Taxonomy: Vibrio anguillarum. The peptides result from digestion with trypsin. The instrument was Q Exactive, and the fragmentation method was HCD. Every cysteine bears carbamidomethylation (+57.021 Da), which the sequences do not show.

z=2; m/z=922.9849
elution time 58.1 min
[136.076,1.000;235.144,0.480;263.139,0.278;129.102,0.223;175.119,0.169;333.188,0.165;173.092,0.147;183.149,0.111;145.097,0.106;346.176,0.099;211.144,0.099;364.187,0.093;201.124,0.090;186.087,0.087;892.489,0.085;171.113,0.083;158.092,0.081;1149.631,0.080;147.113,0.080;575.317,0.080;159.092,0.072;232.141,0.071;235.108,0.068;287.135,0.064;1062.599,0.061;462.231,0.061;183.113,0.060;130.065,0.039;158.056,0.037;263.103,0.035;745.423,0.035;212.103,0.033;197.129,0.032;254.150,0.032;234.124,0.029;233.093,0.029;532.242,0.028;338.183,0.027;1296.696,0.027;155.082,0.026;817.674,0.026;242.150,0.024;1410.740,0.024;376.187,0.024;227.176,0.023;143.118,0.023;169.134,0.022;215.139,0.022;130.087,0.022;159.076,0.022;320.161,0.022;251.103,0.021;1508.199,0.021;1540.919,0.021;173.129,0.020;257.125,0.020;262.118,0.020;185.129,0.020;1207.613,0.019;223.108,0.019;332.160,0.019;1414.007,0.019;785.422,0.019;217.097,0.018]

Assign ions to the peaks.
y1 +R (175.119), y2 +G (232.141), y3 +T (333.188), y4 +E (462.231), y5 +L (575.317), y7 +GL (745.423), y8 +F (892.489), y10 +GL (1062.599), y11 +S (1149.631), y12 +F (1296.696), y13 +N (1410.740), b2 +YV (263.139), b3 +T (364.187), y1-NH3 (158.092), b3-H2O (346.176), b5-NH3 (532.242), a2 (235.144), int(GL-CO) (143.118), int(TA-CO) (145.097), int(TA-H2O) (155.082), int(TG) (159.076), int(GL) (171.113), int(TA) (173.092), int(VT-CO) (173.129), int(VT-H2O) (183.113), int(AN) (186.087), int(VT) (201.124), int(FS-H2O) (217.097), int(LL) (227.176), int(NF-CO) (234.124), int(FS) (235.108), int(NF) (262.118), int(TAN) (287.135), immonium Y (136.076)

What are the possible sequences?
YVTANFSGLFGLLETGR
Estimated probability: 99%

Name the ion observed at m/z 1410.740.
The m/z 1410.740 peak is y13, meaning the last 13 residues (NFSGLFGLLETGR), charge 1+.